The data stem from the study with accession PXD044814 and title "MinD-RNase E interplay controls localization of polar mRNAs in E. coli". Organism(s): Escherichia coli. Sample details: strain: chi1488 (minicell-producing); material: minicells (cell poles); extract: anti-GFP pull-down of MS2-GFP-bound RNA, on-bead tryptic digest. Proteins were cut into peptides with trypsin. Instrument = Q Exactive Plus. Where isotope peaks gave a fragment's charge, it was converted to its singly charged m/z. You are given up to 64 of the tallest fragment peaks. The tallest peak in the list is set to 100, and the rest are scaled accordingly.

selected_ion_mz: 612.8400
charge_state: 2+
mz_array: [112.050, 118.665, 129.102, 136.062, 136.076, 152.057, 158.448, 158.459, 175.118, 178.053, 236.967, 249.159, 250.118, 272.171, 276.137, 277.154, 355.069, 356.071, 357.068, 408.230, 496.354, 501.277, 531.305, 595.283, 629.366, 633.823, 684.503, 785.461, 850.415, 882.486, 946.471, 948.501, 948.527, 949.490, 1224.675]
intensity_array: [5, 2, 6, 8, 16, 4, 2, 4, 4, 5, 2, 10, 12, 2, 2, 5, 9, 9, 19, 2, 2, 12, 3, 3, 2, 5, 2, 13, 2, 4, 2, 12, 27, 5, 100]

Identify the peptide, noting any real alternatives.
YLYGVKPGATR
P(correct): 99%
Competing matches: none in contention

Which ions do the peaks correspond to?
136.076: immonium Y, 175.118: y1, 249.159: a2, 277.154: b2, 501.277: y5, 531.305: y10^2, 629.366: y6, 785.461: y8, 948.527: y9, 1224.675: prec

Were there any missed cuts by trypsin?
Count: 0.

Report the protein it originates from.
RNA chaperone ProQ (proQ, Q8XCM4), residues 70 to 80.